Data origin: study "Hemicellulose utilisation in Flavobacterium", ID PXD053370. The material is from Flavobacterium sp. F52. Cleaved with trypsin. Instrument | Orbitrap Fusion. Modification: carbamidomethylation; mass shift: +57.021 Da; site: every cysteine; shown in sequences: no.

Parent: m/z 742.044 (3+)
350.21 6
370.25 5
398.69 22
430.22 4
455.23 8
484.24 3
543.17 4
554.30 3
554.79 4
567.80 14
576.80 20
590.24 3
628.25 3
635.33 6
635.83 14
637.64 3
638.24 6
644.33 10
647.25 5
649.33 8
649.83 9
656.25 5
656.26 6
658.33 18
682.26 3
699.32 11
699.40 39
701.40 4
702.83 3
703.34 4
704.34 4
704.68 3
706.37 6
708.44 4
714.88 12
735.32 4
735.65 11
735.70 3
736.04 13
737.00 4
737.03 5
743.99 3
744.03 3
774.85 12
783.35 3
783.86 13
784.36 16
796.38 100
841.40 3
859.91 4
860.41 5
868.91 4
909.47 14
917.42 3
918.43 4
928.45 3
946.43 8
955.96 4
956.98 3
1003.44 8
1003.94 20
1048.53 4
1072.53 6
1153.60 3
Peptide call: KLQPQIDGGNTYLPSGAYSSK, fairly confident, 90%
Molecular formula: C98H154N26O33; Calculated mass: 2223.1172 Da; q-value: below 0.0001; Observed mass: 2223.110 Da
Fragment matches: 796.38 y8 | 398.69 y8++ | 576.80 b11++ | 658.33 b12++ | 909.47 y9 | 567.80 b11-H2O++ | 736.04 precursor-H2O+++ | 714.88 b13++ | 699.32 y7 | 649.83 b12-H2O++ iso1 | 649.33 b12-H2O++ | 455.23 y9++ | 1072.53 y10 | 370.25 b3 | 708.44 b6 | 484.24 y4